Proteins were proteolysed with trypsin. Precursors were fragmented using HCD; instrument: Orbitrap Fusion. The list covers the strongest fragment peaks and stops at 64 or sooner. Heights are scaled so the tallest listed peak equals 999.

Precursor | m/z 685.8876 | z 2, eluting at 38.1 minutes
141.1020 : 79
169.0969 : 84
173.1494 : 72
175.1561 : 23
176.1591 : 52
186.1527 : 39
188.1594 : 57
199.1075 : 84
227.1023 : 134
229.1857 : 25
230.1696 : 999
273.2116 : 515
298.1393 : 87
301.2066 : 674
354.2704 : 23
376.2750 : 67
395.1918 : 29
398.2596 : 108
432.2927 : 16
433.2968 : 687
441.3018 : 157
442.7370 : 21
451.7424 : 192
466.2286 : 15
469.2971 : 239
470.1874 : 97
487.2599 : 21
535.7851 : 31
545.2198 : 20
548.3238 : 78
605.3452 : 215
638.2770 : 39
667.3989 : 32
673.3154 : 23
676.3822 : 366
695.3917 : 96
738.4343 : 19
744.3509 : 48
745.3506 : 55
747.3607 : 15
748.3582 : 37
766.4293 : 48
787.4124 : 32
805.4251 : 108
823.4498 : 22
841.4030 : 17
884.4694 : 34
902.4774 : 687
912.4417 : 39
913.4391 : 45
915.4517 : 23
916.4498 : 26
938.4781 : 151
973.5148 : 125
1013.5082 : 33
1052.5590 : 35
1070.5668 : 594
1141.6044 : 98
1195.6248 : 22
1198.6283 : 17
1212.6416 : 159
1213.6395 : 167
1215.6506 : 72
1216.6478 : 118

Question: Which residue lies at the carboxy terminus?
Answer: Lysine (K)

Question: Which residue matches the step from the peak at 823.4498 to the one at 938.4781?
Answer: The gap equals 115.0283 and corresponds to aspartate (D), which has a residue mass of 115.0269.

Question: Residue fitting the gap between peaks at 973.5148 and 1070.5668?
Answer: gap=97.0520; residue=proline (P); residue mass=97.0528

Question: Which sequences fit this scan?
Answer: [TMT6plex]-APAPEAGDGK[TMT6plex] (confidence 0.99)

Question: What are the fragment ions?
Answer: int. PA-28 141.1020; int. PA 169.0969; int. PE-28 199.1075; int. PE 227.1023; whole tag 230.1696; a1 273.2116; int. APE 298.1393; b1 301.2066; y1 376.2750; int. PAPE 395.1918; b2 398.2596; y2 433.2968; a3 441.3018; y7-18^2 442.7370; y7^2 451.7424; int. PAPEA 466.2286; b3 469.2971; int. PEAGD 470.1874; y8^2 487.2599; y9^2 535.7851; y3 548.3238; y4 605.3452; a5 667.3989; y5 676.3822; b5 695.3917; a6 738.4343; b6 766.4293; y6-18 787.4124; y6 805.4251; b7 823.4498; y7-18 884.4694; y7 902.4774; b8 938.4781; y8 973.5148; y9-18 1052.5590; y9 1070.5668

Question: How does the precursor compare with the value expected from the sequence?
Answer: Calc. m/z 685.8876, error -0.1 ppm.

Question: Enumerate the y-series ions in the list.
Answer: y1, y2, y3, y4, y5, y6, y7, y8 and y9.